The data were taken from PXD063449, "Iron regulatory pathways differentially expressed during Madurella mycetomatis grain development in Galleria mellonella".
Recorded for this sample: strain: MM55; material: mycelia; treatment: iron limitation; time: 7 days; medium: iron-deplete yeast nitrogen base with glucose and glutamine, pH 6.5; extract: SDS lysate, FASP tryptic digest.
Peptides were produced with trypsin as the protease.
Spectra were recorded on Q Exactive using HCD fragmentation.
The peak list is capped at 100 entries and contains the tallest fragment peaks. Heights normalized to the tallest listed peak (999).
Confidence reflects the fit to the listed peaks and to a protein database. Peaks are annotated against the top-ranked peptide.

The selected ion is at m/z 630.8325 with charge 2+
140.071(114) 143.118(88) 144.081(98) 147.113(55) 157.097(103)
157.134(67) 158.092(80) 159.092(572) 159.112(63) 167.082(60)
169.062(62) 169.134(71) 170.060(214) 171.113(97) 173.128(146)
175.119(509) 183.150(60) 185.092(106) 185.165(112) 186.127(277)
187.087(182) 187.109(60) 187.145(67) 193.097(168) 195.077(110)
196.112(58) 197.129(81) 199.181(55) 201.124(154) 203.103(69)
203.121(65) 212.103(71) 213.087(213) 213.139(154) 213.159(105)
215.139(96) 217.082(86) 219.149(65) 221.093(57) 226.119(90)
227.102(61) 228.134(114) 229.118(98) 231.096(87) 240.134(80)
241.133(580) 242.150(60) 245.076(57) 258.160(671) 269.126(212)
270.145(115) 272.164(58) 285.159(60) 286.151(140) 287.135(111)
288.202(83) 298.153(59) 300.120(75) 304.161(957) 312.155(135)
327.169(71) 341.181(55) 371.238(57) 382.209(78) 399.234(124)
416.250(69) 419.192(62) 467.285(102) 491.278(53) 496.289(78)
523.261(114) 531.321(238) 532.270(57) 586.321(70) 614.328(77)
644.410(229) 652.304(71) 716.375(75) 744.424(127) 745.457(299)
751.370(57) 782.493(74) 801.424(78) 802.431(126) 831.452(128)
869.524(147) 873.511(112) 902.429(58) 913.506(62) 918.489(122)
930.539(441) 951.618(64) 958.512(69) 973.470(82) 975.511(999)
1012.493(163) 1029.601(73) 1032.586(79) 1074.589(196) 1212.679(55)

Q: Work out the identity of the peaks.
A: 175.12 [y1], 304.16 [y2], 419.19 [y3], 532.27 [y4], 744.42 [y6], 831.45 [y7], 918.49 [y8], 975.51 [y9], 1074.59 [y10], 286.15 [b2], 158.09 [y1-NH3], 287.14 [y2-NH3], 258.16 [a2], 159.09 [W immonium]

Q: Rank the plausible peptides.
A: WVGSSIVLDER, probability 99%